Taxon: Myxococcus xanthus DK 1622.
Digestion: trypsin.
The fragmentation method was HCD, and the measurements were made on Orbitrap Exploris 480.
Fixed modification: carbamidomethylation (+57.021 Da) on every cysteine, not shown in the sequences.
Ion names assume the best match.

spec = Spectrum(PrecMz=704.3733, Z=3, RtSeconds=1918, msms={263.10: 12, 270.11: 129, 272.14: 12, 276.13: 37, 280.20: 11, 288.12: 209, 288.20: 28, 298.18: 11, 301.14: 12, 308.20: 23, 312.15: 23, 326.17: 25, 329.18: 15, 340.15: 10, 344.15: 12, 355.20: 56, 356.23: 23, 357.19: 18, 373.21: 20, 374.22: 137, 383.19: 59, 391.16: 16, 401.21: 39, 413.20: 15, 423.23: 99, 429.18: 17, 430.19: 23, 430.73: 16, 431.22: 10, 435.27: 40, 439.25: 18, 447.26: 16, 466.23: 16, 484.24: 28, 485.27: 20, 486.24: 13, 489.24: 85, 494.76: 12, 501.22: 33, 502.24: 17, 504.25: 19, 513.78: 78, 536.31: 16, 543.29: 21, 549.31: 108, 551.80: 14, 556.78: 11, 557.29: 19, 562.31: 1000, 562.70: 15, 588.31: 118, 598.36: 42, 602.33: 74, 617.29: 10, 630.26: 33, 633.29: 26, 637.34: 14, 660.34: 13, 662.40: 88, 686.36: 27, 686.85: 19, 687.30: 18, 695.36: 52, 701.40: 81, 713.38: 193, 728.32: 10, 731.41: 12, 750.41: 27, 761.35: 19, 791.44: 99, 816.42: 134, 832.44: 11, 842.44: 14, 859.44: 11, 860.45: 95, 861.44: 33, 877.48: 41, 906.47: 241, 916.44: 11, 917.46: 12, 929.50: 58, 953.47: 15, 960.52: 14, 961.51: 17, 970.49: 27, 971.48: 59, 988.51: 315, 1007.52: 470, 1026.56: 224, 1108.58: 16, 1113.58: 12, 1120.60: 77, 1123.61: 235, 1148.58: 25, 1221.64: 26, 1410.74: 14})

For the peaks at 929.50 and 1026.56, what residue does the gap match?
Gap 97.06: proline (P), residue mass 97.05.

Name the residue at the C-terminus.
R (arginine).

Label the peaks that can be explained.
{"263.10": "internal-DF", "276.13": "internal-FQ", "308.20": "internal-PPL", "326.17": "internal-PLD", "356.23": "b3", "357.19": "y4-NH3", "374.22": "y4", "391.16": "internal-DFQ", "423.23": "internal-PPLD", "430.73": "b7^2+", "486.24": "b8-NH3^2+", "489.24": "y5", "494.76": "b8^2+", "513.78": "y10^2+", "536.31": "internal-PPLDI", "543.29": "b9^2+", "562.31": "y11^2+", "588.31": "y6", "598.36": "b5", "701.40": "y7", "713.38": "b6", "816.42": "y8", "842.44": "b7-H2O", "860.45": "b7", "929.50": "y9", "960.52": "a8", "961.51": "a8 isotope", "970.49": "b8-H2O", "971.48": "b8-NH3", "988.51": "b8", "1026.56": "y10", "1123.61": "y11", "1410.74": "b12"}

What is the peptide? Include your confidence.
KVQELDFQPPLDIVDGAAR
Chance of being right: 0.99
Apparently also in the isolation window: ADTLTDEINFLR (2+), giving b3 288.12, y2 288.20, b4 401.21, y3 435.27, y4 549.31, y5 662.40, y6 791.44, y7 906.47, y8 1007.52, y9 1120.60, y10 1221.64